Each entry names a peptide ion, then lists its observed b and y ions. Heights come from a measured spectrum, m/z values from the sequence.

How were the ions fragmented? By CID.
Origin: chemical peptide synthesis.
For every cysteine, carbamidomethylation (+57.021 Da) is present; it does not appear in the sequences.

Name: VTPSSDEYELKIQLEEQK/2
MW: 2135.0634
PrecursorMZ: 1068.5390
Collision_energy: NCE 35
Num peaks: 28
404.214 3 y3
533.257 4 y4
646.341 4 y5
774.399 9 y6
775.409 7 y12^2
866.936 2 b15^2
876.439 4 y14^2
879.373 1 b8
887.483 13 y7
919.955 2 y15^2
968.481 100 y16^2
995.486 2 b17^2
1008.416 4 b9
1015.578 9 y8
1019.005 9 y17^2
1121.500 6 b10
1128.662 8 y9
1249.595 2 b11
1257.705 6 y10
1362.679 5 b12
1420.768 7 y11
1490.737 2 b13
1549.811 6 y12
1603.821 3 b14
1664.838 1 y13
1732.864 2 b15
1861.907 3 b16
1935.955 2 y16

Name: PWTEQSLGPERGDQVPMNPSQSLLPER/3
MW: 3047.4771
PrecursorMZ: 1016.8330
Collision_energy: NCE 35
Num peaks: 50
385.187 4 b3
401.214 28 y3
513.783 3 y9^2
514.298 18 y4
570.804 4 y10^2
627.382 5 y5
641.315 4 b11^2
642.288 9 b5
669.826 1 b12^2
684.851 65 y12^2
714.414 13 y6
727.339 20 b13^2
729.320 5 b6
734.385 10 y13^2
791.368 27 b14^2
798.414 3 y14^2
840.902 95 b15^2
842.473 47 y7
855.928 3 y15^2
884.438 3 y16^2
889.429 9 b16^2
899.426 6 b8
929.505 5 y8
954.949 9 b17^2
962.489 8 y17^2
996.479 8 b9
1026.558 57 y9
1060.497 3 b19^2
1075.537 26 y19^2
1104.013 61 b20^2
1125.521 4 b10
1140.601 22 y10
1160.589 8 y21^2
1168.042 5 b21^2
1204.105 25 y22^2
1211.558 3 b22^2
1268.100 23 b23^2
1271.641 6 y11
1281.622 3 b11
1324.642 34 b24^2
1332.656 14 y24^2
1368.694 100 y12
1373.169 4 b25^2
1383.180 52 y25^2
1437.690 4 b26^2
1453.671 8 b13
1467.762 3 y13
1581.729 3 b14
1595.821 5 y14
1680.798 31 b15

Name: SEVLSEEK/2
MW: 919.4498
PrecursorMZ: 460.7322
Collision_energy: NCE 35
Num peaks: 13
217.082 65 b2
276.155 4 y2
316.150 32 b3
352.695 4 y6^2
405.198 4 y3
417.216 7 y7^2
429.234 17 b4
492.230 32 y4
516.266 3 b5
605.314 61 y5
645.309 2 b6
704.383 100 y6
774.352 2 b7

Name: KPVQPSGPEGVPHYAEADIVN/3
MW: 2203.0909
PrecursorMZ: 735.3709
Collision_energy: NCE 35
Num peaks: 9
232.129 2 y2
538.790 2 b11^2
837.418 2 b16^2
872.936 3 b17^2
930.450 31 b18^2
986.992 100 b19^2
989.979 1 y19^2
1036.526 78 b20^2
1038.505 9 y20^2

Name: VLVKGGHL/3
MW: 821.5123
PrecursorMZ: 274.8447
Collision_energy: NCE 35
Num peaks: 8
132.102 2 y1
192.106 1 y4^2
213.160 20 b2
256.153 4 y5^2
305.687 100 y6^2
346.216 6 b7^2
362.229 97 y7^2
383.204 9 y4

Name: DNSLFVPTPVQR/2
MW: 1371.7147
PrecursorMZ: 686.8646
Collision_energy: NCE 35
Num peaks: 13
317.109 1 b3
430.193 3 b4
499.299 7 y4
572.330 1 y10^2
577.262 12 b5
600.346 1 y5
676.330 33 b6
697.399 100 y6
796.468 30 y7
874.430 3 b8
943.536 21 y8
1056.620 2 y9
1070.552 1 b10

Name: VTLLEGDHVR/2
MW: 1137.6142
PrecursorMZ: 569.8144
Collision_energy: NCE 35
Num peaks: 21
175.119 3 y1
201.123 6 b2
274.187 6 y2
314.207 7 b3
356.672 5 y6^2
411.246 20 y3
413.214 16 y7^2
427.292 7 b4
469.756 76 y8^2
482.759 5 b9^2
520.280 42 y9^2
526.273 9 y4
556.334 7 b5
583.295 71 y5
712.337 100 y6
728.383 3 b7
825.421 53 y7
865.441 6 b8
938.505 27 y8
964.510 8 b9
1039.553 2 y9

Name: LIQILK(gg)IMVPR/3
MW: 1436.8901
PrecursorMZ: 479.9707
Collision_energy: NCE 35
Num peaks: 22
175.119 9 y1
186.124 1 y3^2
227.175 11 b2
272.172 12 y2
308.186 8 y5^2
355.234 9 b3
371.240 25 y3
412.274 31 b6^2
429.255 36 y6^2
468.318 31 b4
485.797 1 y7^2
502.281 28 y4
534.336 12 b8^2
542.339 9 y8^2
581.402 28 b5
606.368 29 y9^2
615.365 27 y5
632.396 100 b10^2
662.910 17 y10^2
823.540 3 b6
936.624 4 b7
1067.665 1 b8

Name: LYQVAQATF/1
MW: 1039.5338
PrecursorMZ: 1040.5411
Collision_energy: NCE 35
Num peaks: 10
405.213 6 b3
466.230 6 y4
504.282 5 b4
537.267 5 y5
575.319 23 b5
636.335 6 y6
703.377 30 b6
764.394 12 y7
774.414 94 b7
875.462 100 b8

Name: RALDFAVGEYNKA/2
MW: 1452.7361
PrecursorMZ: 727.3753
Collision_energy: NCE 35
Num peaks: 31
218.150 3 y2
228.146 1 b2
332.193 6 y3
341.230 4 b3
387.219 1 b7^2
415.730 5 b8^2
426.217 2 y8^2
456.257 71 b4
480.251 2 b9^2
495.256 13 y4
499.751 4 y9^2
557.264 7 y10^2
561.783 1 b10^2
603.325 15 b5
613.806 5 y11^2
618.804 6 b11^2
624.299 9 y5
649.325 1 y12^2
674.362 100 b6
681.320 29 y6
682.852 11 b12^2
773.430 99 b7
780.389 10 y7
830.452 18 b8
851.426 5 y8
959.495 82 b9
998.494 59 y9
1113.521 3 y10
1122.558 48 b10
1236.601 50 b11
1297.642 2 y12

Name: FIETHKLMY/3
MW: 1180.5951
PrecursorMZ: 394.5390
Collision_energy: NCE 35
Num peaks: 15
182.081 16 y1
261.160 16 b2
313.122 2 y2
314.658 2 b5^2
346.183 6 y5^2
378.706 2 b6^2
396.707 1 y6^2
426.206 2 y3
435.248 2 b7^2
461.229 100 y7^2
500.768 15 b8^2
517.771 90 y8^2
554.301 5 y4
691.360 2 y5
792.407 2 y6

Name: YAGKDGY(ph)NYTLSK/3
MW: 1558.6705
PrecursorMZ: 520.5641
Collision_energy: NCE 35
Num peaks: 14
234.145 2 y2
235.108 8 b2
347.229 2 y3
418.155 2 b7^2
448.277 7 y4
475.176 2 b8^2
513.221 1 y8^2
556.708 2 b9^2
611.340 3 y5
663.292 100 y11^2
698.811 38 y12^2
725.383 2 y6
835.302 1 b7
1140.461 1 y9